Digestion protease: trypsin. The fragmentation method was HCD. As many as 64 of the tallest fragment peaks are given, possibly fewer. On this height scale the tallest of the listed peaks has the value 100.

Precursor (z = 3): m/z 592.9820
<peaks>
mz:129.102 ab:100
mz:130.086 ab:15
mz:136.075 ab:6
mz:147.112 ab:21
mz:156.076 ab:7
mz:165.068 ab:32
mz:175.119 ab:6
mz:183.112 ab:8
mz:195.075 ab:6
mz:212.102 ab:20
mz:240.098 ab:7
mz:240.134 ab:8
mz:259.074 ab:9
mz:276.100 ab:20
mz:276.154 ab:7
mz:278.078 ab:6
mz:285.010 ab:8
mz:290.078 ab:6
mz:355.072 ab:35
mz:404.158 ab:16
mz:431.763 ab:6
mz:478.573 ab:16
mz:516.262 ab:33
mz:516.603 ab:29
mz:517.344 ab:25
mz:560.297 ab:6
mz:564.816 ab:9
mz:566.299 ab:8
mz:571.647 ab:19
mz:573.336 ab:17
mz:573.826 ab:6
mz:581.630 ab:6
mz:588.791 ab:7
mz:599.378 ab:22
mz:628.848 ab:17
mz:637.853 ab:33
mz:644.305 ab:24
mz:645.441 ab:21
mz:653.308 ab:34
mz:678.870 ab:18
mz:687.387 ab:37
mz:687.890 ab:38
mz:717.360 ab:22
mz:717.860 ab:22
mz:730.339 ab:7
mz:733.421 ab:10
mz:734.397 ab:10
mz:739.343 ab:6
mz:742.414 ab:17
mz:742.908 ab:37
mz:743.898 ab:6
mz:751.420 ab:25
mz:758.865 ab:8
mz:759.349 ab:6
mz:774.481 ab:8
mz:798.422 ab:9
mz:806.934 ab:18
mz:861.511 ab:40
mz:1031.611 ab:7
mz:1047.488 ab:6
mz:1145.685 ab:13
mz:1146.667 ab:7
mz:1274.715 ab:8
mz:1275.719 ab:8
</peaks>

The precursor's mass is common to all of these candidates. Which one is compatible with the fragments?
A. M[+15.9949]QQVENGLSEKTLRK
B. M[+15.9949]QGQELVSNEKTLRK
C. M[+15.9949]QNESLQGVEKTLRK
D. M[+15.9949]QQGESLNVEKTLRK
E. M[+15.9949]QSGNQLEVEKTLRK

Answer: A
Per candidate, the matched b and y ions number 13 for A, 6 for B, 6 for C, 8 for D and 6 for E.

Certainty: 99%
Matched peaks: y1 (147.112), y4 (517.344), y5 (645.441), y6 (774.481), y7 (861.511), y9 (1031.611), y10^2 (573.336), y11 (1274.715), y11^2 (637.853), y12^2 (687.387), y13^2 (751.420), b2 (276.100), b3 (404.158), y1-H2O (129.102), y1-NH3 (130.086), y10-NH3^2 (564.816), y11-H2O^2 (628.848), y12-NH3^2 (678.870), y13-H2O^2 (742.414), y13-NH3^2 (742.908), y14-NH3^2 (806.934), b2-CH4SO (212.102), b2-NH3 (259.074), p-CH4SO^3 (571.647), y12^2 M+1 (687.890), y11 M+1 (1275.719)